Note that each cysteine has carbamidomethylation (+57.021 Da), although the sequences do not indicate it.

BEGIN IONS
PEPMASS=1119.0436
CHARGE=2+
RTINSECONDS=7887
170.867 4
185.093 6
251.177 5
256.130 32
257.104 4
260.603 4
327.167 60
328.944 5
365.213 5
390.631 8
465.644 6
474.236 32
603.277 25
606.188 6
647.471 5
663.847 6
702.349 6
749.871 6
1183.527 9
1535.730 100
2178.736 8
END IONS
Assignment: (+42.01)-AAAAFEVPAALTTSESTMAAER (prob. 90%)
Chemical formula: C95H153N25O35S
Error: +2.0 ppm
Backbone bonds with an ion: 7 of 21
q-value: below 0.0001
Measured neutral mass: 2236.073 Da
Residues whose order the peaks leave open: A1-A2, P8-L11, T12-R22
Assignments:
1183.527	y11
1535.730	y15
185.093	b2
256.130	b3
327.167	b4
474.236	b5
603.277	b6
702.349	b7

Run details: The sample material stems from Mus musculus. Sample conditions: strain: MC38; tumor type: colorectal cancer; extract: membrane-enriched fraction. The proteins had been digested by trypsin. Spectra were recorded on Q Exactive using HCD fragmentation.